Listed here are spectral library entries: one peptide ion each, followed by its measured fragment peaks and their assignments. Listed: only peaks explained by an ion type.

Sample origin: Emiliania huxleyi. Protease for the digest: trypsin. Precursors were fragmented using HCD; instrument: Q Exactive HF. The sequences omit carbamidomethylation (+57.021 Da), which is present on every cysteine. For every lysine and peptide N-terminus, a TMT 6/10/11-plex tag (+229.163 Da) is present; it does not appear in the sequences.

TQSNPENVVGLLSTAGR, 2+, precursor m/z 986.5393
158.0924 118 y1-NH3
175.1191 283 y1
230.1704 999 cleaved tag
303.2236 119 a1
331.2182 281 b1
341.1459 78 int(NPE)
431.2820 70 a2
459.2770 166 b2
518.3144 91 a3
546.3087 154 b3
604.3402 72 y6
632.3570 105 a4
660.3520 302 b4
873.5150 75 y9
1000.4888 118 b7
1086.6281 110 y11
Reliability: 0.99

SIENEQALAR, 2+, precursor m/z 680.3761
102.0554 56 immonium E
112.0873 59 immonium R-NH3
158.0926 174 y1-NH3
175.1191 567 y1
226.0823 76 int(EN-H2O)
229.1297 93 y2-NH3
230.1704 999 cleaved tag
244.0930 82 int(EN)
289.2074 125 a1
317.2024 343 b1
402.2917 102 a2
430.2878 202 b2
558.3365 154 y5
559.3289 267 b3
673.3721 264 b4
801.4215 109 y7
802.4146 159 b5
930.4704 230 b6
1001.5104 192 b7
1043.5496 76 y9
Reliability: 0.99

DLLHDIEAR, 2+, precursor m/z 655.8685
110.0717 98 immonium H
158.0927 64 y1-NH3
175.1192 156 y1
229.1296 26 y2-NH3
230.1704 999 cleaved tag
246.1563 174 y2
345.1975 129 b1
412.2295 96 b5^2+
430.2866 38 a2
458.2818 74 b2
488.2830 68 y4
571.3657 69 b3
823.4519 33 b5
Reliability: 0.99

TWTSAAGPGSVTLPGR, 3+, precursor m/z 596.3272
158.0927 104 y1-NH3
159.0919 160 immonium W
175.1193 442 y1
212.1033 82 int(GPG)
224.1032 173 int(PGS-H2O)
230.1706 999 cleaved tag
242.1140 90 int(PGS)
312.1669 242 y3-NH3
329.1935 295 y3
331.2181 124 b1
442.2775 135 y4
517.2990 82 b2
543.3255 414 y5
642.3951 102 y6
687.3672 151 b4-H2O
705.3782 105 b4
729.4255 84 y7
776.4150 94 b5
786.4471 100 y8
904.4727 84 b7
Reliability: 0.99

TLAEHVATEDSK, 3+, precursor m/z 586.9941
110.0717 999 immonium H
230.1705 402 cleaved tag
249.0984 45 int(EH-H2O)
267.1090 56 int(EH)
303.2231 21 a1
331.2180 111 b1
376.2759 122 y1
382.2188 27 b5-H2O^2+
391.2241 634 b5^2+
416.3073 32 a2
440.7580 38 b6^2+
444.3023 170 b2
463.3080 333 y2
487.3443 35 a3
515.3396 262 b3
578.3353 90 y3
616.3868 117 a4
644.3821 779 b4
707.3779 36 y4
753.4451 21 a5
781.4413 50 b5
808.4256 54 y5
879.4621 77 y6
Reliability: 0.99